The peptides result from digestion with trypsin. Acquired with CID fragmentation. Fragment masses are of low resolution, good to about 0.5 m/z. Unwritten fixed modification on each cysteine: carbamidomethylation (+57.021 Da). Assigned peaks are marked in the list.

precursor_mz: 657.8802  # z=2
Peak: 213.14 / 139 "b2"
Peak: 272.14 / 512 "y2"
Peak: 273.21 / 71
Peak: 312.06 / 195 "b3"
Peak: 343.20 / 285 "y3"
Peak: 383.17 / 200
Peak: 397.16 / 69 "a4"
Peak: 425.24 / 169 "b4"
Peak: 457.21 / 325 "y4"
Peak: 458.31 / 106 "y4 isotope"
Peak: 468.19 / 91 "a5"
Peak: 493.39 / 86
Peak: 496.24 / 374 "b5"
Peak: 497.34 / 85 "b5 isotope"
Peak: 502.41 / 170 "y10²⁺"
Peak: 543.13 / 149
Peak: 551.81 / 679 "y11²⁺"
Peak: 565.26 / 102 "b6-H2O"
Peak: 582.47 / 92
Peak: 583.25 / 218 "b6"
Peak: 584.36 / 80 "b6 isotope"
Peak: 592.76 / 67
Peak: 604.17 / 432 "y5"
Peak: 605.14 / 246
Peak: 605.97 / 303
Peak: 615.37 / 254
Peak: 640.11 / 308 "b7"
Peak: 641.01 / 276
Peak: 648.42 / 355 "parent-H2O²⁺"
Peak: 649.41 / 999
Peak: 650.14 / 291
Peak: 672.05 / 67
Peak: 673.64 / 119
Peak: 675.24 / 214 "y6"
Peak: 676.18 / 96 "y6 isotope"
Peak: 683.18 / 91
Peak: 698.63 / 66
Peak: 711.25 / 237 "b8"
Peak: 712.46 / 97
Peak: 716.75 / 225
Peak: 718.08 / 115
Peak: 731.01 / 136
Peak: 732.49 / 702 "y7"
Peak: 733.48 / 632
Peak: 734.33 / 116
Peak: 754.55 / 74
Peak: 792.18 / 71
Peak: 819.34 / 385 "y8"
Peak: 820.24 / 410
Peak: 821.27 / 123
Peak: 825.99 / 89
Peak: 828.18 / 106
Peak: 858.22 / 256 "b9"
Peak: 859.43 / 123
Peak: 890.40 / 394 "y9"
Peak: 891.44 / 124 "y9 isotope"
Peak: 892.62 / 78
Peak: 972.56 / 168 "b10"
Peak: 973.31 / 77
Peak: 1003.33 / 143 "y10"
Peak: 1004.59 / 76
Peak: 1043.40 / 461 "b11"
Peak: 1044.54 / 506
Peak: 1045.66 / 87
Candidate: LVVIASGAFNAPR 0.99
Modifications: none | Calculated mass: 1313.7456 Da | Precursor error: +0.2 ppm | Share of listed intensity explained: 55% | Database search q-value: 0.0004 | Residues whose order the peaks leave open: L1-V2, P12-R13